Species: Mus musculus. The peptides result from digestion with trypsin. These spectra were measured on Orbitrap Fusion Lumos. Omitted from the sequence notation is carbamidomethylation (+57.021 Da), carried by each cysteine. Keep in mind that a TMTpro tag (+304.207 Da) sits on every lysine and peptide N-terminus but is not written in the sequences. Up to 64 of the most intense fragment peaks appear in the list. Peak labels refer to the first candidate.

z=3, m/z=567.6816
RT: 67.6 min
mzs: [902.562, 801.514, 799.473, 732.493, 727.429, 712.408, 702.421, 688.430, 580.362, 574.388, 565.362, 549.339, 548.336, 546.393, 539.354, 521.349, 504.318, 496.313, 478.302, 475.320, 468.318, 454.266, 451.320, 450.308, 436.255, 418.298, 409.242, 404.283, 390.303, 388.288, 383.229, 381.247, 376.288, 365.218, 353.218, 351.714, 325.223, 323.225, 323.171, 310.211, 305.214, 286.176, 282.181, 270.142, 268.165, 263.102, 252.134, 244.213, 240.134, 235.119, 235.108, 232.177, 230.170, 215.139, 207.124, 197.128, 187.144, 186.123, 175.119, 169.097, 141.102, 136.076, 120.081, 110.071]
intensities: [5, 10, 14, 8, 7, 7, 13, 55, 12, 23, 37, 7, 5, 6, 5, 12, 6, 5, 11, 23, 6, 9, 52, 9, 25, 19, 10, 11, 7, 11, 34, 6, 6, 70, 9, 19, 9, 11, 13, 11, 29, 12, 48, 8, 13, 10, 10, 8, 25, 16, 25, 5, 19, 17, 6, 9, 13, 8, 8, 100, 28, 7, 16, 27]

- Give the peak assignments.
  - 451.320: y1 +K
- 565.362: y2 +N
- 702.421: y3 +H
- 351.714: y3++
- 799.473: y4 +P
- 418.298: b1 +I
- 475.320: b2 +G
- 574.388: b3 +V
- 688.430: b4 +N
- 801.514: b5 +L
- 902.562: b6 +T
- 548.336: y2-NH3
- 390.303: a1
- 546.393: a3
- 110.071: Imm-H
- 305.214: whole tag

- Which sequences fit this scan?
  IGVNLTPHNK
Est. probability: 99%
Close rivals: none in contention

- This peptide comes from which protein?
  Pyrroline-5-carboxylate reductase 1, mitochondrial (Pycr1, Q922W5), residues 48 to 57.

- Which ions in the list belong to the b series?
  b1, b2, b3, b4, b5 and b6.

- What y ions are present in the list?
  y1, y2, y3 and y4.

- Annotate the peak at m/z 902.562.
  m/z: 902.562 | Ion: b6 | Description: the first 6 residues (IGVNLT), charge 1+